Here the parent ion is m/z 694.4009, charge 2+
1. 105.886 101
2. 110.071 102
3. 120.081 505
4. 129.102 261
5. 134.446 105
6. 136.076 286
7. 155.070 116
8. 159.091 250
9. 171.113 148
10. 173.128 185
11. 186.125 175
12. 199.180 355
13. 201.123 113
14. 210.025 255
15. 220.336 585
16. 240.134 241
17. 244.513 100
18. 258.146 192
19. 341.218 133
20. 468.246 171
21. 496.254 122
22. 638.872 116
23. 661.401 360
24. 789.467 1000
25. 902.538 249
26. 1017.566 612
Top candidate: LGSIDIGAPILYR (99%)
Formula: C64H106N16O18
Calculated monoisotopic mass: 1386.7871 Da
Backbone bonds with an ion: 6 of 12
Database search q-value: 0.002
Measured neutral mass: 1386.787 Da
Marked peaks:
y5: 661.40
y7: 789.47
y8: 902.54
y9: 1017.57
b2: 171.11
b3: 258.15
b3-H2O: 240.13
b5-H2O: 468.25
internal-SI-CO: 173.13
internal-SI: 201.12
immonium Y: 136.08

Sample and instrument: Proteolysis was carried out with trypsin. Instrument: Orbitrap Fusion. The software merged each recognised isotope cluster into one peak at charge 1.